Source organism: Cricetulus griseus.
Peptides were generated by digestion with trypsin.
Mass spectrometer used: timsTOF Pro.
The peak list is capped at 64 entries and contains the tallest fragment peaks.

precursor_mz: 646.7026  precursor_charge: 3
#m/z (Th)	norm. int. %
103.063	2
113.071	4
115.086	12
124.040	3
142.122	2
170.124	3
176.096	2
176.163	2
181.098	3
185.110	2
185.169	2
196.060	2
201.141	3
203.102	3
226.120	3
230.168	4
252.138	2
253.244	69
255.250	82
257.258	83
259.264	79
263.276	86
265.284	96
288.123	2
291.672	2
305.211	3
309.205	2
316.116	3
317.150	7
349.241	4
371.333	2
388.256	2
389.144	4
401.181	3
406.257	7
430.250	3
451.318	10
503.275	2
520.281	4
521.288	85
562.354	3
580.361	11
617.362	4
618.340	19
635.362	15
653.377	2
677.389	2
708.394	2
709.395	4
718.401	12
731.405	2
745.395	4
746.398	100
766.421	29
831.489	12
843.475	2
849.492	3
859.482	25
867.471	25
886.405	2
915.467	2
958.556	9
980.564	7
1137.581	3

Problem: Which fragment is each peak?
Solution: 305.211: cleaved tag, 406.257: b1, 451.318: y1, 503.275: b2-H2O, 521.288: b2, 562.354: y2-H2O, 580.361: y2, 618.340: b3, 718.401: a4, 746.398: b4, 766.421: y4, 831.489: a5, 859.482: b5, 867.471: y5, 958.556: b6, 980.564: y6

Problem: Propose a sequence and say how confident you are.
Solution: [TMTpro]-TDPQLVITGEEK[TMTpro] - 99%

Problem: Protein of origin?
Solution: Transport and Golgi organization protein 1 homolog (Mia3, A0A9J7JJW1), residues 464 to 475; it is shared, with other genes numbering 2.

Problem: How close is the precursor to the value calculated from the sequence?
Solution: Theoretical m/z = 646.7062, thus error = -5.5 ppm.

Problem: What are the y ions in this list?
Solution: y1, y2, y4, y5 and y6.

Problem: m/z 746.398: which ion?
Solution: m/z 746.398 is identified as b4, representing the first 4 residues (TDPQ), charge 1+.